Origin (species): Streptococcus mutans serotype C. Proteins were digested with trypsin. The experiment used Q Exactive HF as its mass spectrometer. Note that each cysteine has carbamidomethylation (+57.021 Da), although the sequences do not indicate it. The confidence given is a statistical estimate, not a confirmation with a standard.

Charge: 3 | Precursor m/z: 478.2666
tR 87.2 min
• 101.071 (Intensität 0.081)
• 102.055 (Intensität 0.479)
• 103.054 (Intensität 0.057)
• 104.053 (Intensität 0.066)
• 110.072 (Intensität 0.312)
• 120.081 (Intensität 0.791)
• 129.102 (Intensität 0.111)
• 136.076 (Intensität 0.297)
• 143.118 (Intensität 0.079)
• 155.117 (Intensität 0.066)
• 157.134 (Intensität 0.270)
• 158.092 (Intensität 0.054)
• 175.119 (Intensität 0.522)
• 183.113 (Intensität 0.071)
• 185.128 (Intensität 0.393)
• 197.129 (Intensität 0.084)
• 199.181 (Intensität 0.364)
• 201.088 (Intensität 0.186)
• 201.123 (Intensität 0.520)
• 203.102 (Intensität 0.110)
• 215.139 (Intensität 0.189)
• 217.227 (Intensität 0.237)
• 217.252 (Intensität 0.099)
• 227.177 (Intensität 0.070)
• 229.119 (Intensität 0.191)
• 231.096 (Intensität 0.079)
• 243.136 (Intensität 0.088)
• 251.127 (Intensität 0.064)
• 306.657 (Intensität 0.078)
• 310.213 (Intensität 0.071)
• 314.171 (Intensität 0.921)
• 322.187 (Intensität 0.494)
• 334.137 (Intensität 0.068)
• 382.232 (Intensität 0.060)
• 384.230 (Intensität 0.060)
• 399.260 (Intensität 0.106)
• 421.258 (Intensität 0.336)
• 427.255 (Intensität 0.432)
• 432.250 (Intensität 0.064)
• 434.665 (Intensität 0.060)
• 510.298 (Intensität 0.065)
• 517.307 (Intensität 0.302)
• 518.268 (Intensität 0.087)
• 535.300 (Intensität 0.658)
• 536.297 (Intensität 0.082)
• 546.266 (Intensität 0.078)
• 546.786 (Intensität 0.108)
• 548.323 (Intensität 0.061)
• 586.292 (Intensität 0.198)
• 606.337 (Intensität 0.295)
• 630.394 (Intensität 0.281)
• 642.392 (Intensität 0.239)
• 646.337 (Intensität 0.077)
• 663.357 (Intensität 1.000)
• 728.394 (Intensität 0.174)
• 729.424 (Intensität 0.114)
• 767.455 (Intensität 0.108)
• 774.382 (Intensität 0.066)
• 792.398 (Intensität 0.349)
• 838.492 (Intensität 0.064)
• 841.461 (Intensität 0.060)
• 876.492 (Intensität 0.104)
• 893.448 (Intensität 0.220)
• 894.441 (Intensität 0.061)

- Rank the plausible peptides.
  1) IAELITEGANVFR - 99%

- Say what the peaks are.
  102.055: immonium E | 120.081: immonium F | 157.134: a_2+ | 158.092: y_1-NH3+ | 175.119: y_1+ | 185.128: b_2+ | 197.129: internal-IT-H2O | 199.181: internal-LI-CO | 201.088: internal-AE | 203.102: internal-TE-CO | 215.139: internal-IT | 227.177: internal-LI | 231.096: internal-TE | 243.136: internal-EL | 314.171: b_3+ | 322.187: y_2+ | 399.260: a_4+ | 421.258: y_3+ | 427.255: b_4+ | 518.268: y_4-NH3+ | 535.300: y_4+ | 606.337: y_5+ | 646.337: y_6-NH3+ | 663.357: y_6+ | 792.398: y_7+ | 893.448: y_8+

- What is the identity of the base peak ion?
  The identity of the m/z 663.357 peak is y_6+: the last 6 residues (GANVFR), charge 1+.

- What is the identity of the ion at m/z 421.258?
  Peak at m/z 421.258, assigned y_3+: the last 3 residues (VFR), charge 1+.

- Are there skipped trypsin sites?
  There are none.